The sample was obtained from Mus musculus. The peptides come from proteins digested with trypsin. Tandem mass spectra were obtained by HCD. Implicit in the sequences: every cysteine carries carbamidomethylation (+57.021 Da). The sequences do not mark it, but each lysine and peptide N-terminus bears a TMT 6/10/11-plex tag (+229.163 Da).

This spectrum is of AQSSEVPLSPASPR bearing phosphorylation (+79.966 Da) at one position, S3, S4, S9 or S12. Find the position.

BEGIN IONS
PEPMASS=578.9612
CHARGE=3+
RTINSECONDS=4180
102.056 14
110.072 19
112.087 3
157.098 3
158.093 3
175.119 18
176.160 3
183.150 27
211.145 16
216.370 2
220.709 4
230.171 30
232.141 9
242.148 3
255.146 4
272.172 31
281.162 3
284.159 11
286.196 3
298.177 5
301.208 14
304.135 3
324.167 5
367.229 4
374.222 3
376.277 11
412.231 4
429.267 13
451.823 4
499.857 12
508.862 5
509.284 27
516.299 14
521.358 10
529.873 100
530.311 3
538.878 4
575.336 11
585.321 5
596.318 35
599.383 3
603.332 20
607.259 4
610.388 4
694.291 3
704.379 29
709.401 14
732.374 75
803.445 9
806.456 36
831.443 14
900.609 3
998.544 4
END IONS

There is a fit between y5++ at 304.135 and y5 at 607.259 and S12, and none between y5++ at 304.135 and y5 at 607.259 and S9. Checked against b4 at 603.332, b5 at 732.374 and b6 at 831.443: S12 fits, no fit for S4. Modification at S12 explains b3 at 516.299, b4 at 603.332 and b5 at 732.374; modification at S3 does not. With the modification at S12, the peptide reads AQSSEVPLSPAS(ph)PR.

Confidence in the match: very strong, 99%
Peak annotations:
immonium E	102.06
immonium R-NH3	112.09
y1-NH3	158.09
y1	175.12
internal-PL-CO	183.15
internal-PL	211.15
intact tag	230.17
y2-NH3	255.15
y2	272.17
internal-PLS	298.18
b1	301.21
y5++	304.14
y4-H3PO4	412.23
b2	429.27
y5-H3PO4	509.28
b3	516.30
a4	575.34
b4-H2O	585.32
y6-H3PO4	596.32
b4	603.33
y5	607.26
y6	694.29
a5	704.38
y7-H3PO4	709.40
b5	732.37
a6	803.45
y8-H3PO4	806.46
b6	831.44